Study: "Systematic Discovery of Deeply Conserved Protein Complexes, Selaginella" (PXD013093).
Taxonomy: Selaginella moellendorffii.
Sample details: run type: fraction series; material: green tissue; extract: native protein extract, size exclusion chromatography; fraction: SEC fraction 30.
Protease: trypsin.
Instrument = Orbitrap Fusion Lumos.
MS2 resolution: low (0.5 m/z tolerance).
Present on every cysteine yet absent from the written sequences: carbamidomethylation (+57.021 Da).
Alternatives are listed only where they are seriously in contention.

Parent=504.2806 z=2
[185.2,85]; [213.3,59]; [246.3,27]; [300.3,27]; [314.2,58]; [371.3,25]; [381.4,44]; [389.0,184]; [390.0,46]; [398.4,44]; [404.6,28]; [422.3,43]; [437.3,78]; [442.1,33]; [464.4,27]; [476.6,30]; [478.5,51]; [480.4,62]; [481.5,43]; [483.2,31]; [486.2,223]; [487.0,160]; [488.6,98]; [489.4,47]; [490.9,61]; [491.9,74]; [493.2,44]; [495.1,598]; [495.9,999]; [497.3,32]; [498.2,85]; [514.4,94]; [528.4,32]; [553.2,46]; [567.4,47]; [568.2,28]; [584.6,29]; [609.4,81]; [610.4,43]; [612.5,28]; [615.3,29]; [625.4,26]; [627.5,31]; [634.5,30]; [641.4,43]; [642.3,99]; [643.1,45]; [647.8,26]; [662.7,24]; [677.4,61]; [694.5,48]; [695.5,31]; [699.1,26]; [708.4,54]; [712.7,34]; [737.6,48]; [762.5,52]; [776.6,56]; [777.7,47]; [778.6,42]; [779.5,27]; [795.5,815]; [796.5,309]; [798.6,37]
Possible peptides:
* VISVEYAAR: 95%
Modified residues: none; Monoisotopic mass: 1006.5447 Da; Cleavages seen: 5 of 8; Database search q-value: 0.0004; Neutral mass: 1006.547 Da
Identified fragments: 795.5 y7 | 495.1 p-H2O++ | 796.5 y7 13C | 185.2 a2 | 609.4 y5 | 480.4 y4 | 213.3 b2 | 708.4 y6 | 762.5 b7 | 381.4 b4-H2O | 610.4 y5 13C | 528.4 b5 | 246.3 y2